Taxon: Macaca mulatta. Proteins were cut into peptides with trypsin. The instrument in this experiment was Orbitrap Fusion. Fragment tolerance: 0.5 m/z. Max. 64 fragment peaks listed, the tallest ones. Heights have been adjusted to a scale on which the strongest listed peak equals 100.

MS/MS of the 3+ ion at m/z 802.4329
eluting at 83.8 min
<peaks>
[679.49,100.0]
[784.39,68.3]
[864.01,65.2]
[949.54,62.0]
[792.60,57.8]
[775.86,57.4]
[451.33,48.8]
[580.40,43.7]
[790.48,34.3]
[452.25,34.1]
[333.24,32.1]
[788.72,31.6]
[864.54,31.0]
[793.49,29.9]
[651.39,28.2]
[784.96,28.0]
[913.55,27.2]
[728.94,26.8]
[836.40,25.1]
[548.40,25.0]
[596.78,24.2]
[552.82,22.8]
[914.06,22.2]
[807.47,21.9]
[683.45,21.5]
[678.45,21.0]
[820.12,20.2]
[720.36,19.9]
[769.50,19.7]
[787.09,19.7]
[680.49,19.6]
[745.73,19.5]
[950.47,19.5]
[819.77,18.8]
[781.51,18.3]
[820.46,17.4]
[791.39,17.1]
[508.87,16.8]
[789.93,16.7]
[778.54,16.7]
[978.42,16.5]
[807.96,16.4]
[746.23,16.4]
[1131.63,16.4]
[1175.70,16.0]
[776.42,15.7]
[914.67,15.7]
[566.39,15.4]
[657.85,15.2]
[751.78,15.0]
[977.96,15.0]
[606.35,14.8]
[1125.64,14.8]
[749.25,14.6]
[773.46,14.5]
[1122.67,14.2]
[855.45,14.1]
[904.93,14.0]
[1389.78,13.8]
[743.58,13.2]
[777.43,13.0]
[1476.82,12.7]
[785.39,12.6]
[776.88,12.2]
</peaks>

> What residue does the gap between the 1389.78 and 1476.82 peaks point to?
gap=87.04; residue=serine (S); residue mass=87.03

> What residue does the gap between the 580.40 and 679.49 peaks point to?
That is a gap of 99.09, so it matches valine (V) (residue mass 99.07).

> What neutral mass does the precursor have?
Applying (m/z − 1.00728) × 3 yields 2404.277 Da.

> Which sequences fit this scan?
  (tmtpro)-EIC(cam)EIPEVDSHLVEK(tmtpro) (very high, 99%)

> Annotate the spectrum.
451.33 (y1) | 508.87 (y6++) | 566.39 (y7++) | 580.40 (y2) | 679.49 (y3) | 728.94 (y10++) | 792.60 (y4) | 793.49 (y4 iso1) | 807.47 (b11++) | 836.40 (b4) | 864.01 (b12++) | 913.55 (b13++) | 949.54 (b5) | 950.47 (b5 iso1) | 1131.63 (y7) | 1175.70 (b7) | 1389.78 (b9) | 1476.82 (b10)